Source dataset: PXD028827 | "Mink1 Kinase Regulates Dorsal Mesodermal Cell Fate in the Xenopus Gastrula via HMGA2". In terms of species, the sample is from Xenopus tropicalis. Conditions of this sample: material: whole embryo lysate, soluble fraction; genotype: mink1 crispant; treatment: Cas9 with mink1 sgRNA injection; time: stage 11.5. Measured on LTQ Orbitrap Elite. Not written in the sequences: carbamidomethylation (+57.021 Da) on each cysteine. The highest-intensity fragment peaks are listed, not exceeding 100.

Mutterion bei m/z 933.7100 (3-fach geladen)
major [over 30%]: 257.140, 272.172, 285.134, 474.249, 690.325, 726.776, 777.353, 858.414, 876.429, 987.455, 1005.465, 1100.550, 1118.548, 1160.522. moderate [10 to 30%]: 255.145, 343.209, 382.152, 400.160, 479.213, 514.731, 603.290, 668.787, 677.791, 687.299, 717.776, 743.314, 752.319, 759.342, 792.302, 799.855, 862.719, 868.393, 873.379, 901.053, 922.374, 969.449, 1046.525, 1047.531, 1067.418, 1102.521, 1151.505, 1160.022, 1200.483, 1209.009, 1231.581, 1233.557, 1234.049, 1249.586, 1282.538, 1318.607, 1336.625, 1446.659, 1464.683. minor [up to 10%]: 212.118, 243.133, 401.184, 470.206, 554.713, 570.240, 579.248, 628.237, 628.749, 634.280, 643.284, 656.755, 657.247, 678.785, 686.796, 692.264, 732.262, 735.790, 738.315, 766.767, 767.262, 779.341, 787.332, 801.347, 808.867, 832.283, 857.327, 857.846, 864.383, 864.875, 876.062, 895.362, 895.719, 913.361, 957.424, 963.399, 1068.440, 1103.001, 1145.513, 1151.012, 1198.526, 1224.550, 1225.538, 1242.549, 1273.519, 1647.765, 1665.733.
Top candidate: HFDSTGRSS(ph)AEGASMIEVS(ph)SEMAPR
How sure: about even, 50%
Other candidates: HFDSTGRS(ph)SAEGASMIEVS(ph)SEMAPR (about even, 40%)
The peaks do not settle the modification site.
Precursor neutral mass: 2798.108 Da
Peak assignments for the leading candidate: 243.133 [internal IE], 255.145 [y2-NH3], 257.140 [a2], 272.172 [y2], 285.134 [b2], 343.209 [y3], 382.152 [b3-H2O], 400.160 [b3], 401.184 [b7 2+], 474.249 [y4], 479.213 [b9-H3PO4 2+], 514.731 [b10-H3PO4 2+], 554.713 [b10-H2O 2+], 579.248 [b11-H3PO4 2+], 603.290 [y5], 628.237 [b11 2+], 628.749 [b11 2+ isotope], 643.284 [b13-H3PO4 2+], 656.755 [b12 2+], 657.247 [b12 2+ isotope], 686.796 [b14-H3PO4 2+], 690.325 [y6], 692.264 [b13 2+], 726.776 [b14-H2O 2+], 735.790 [b14 2+], 752.319 [b15-H3PO4 2+], 759.342 [y7-H3PO4], 792.302 [b15-H2O 2+], 808.867 [b16-H3PO4 2+], 857.327 [y7], 857.846 [b16 2+], 858.414 [y8-H3PO4], 873.379 [b17-H3PO4 2+], 901.053 [precursor-H3PO4 3+], 913.361 [b17-H2O 2+], 922.374 [b17 2+], 957.424 [b9-H3PO4], 963.399 [b18-NH3 2+], 987.455 [y9-H3PO4], 1067.418 [y9-H2O], 1100.550 [y10-H3PO4], 1151.505 [y22-H3PO4 2+], 1198.526 [y10], 1200.483 [y22 2+], 1209.009 [y23-H3PO4 2+], 1231.581 [y11-H3PO4], 1282.538 [y24-H3PO4 2+], 1318.607 [y12-H3PO4], 1446.659 [y14-H3PO4]